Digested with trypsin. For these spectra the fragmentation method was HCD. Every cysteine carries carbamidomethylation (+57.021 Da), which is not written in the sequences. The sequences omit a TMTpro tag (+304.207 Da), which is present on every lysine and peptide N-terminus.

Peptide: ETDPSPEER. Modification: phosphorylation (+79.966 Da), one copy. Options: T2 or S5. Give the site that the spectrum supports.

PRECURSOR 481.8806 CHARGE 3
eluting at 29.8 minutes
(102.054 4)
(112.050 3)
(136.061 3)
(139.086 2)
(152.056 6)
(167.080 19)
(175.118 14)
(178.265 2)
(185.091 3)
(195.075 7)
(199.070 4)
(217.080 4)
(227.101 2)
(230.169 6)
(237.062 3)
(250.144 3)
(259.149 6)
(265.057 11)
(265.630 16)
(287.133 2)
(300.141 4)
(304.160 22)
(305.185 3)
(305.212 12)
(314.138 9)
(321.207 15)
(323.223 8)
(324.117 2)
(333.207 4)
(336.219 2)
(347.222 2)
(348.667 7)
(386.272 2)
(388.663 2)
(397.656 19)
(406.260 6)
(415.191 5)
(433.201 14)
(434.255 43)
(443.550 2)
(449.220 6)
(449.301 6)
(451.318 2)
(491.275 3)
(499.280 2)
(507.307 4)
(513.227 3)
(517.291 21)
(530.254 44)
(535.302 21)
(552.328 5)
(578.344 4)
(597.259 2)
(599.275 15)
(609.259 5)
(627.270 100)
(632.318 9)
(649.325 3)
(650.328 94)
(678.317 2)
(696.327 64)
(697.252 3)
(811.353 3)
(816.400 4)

y6 2+ at 397.656, b2 at 535.302 and b3 at 650.328 can be explained by S5 but not by T2. The modification is assigned to S5: ETDPS[+79.9663]PEER.

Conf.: 99%
Ion assignments: 650.328 is b3; 696.327 is y6-H3PO4; 530.254 is y4; 434.255 is b1; 304.160 is y2; 535.302 is b2; 517.291 is b2-H2O; 397.656 is y6 2+; 265.630 is y4 2+; 599.275 is y5-H3PO4; 433.201 is y3; 175.118 is y1; 305.212 is whole tag; 265.057 is int. PS[+79.9663]; 632.318 is b3-H2O; 348.667 is y6-H3PO4 2+; 449.220 is prec-H3PO4 3+; 406.260 is a1; 415.191 is y3-H2O; 507.307 is a2; 199.070 is int. TD-H2O; 816.400 is b5-H3PO4; 102.054 is imm. E; 300.141 is y5-H3PO4 2+; 217.080 is int. TD; 237.062 is int. PS[+79.9663]-CO; 697.252 is y5; 513.227 is y4-NH3; 811.353 is y7-H3PO4; 287.133 is y2-NH3; 227.101 is int. PE